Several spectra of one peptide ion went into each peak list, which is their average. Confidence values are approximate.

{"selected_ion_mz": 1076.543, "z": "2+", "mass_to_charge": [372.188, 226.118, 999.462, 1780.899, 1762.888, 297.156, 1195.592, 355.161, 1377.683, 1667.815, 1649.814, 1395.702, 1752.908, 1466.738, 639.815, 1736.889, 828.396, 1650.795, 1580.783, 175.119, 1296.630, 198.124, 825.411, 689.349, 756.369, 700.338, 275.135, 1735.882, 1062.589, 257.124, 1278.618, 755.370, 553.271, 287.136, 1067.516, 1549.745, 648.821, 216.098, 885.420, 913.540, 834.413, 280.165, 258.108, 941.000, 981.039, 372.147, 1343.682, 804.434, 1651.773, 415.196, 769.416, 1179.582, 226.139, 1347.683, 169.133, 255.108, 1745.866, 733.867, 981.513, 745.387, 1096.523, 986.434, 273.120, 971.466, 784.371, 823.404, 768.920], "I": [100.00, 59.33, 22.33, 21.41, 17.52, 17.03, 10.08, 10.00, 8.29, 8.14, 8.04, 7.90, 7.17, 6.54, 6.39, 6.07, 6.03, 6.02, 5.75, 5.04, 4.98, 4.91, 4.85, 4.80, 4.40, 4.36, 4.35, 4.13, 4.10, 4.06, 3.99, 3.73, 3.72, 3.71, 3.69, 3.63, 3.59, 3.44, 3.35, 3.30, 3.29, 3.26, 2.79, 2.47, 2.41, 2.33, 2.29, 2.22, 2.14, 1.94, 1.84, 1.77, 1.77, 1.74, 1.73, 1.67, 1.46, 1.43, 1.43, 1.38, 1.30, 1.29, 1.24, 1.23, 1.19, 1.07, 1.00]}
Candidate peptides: {"SQTVHFQGNPVTVANSIPQAG": "99%"}
Molecular formula: C93H146N28O31
Monoisotopic mass: 2151.0709 Da
Intensity explained: 85%
Cleavages seen: 16 of 20
Protein: Thiol peroxidase (tpx, P0A862)
Location: 2-22
Stretches of unproven order: S1-Q2, T3-V4, Q19-G21
Peak annotations:
- 198.124: PQ-CO internal
- 216.098: b2
- 226.118: PQ internal
- 255.108: ANS-H2O internal
- 257.124: y3-H2O
- 258.108: y3-NH3
- 273.120: ANS internal
- 275.135: y3
- 297.156: PQA internal
- 355.161: y4-NH3
- 372.188: y4
- 553.271: b5
- 639.815: b12-H2O^2+
- 648.821: b12^2+
- 689.349: b13-H2O^2+
- 700.338: b6
- 733.867: b14^2+
- 825.411: b16-H2O^2+
- 828.396: b7
- 834.413: b16^2+
- 885.420: b8
- 971.466: a9
- 999.462: b9
- 1096.523: b10
- 1195.592: b11
- 1278.618: b12-H2O
- 1296.630: b12
- 1377.683: b13-H2O
- 1395.702: b13
- 1466.738: b14
- 1580.783: b15
- 1649.814: b16-H2O
- 1650.795: b16-NH3
- 1651.773: b16-NH3 M+1
- 1667.815: b16
- 1736.889: y17
- 1752.908: a17
- 1762.888: b17-H2O
- 1780.899: b17

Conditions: Organism(s): Escherichia coli. Fragmentation mode: HCD.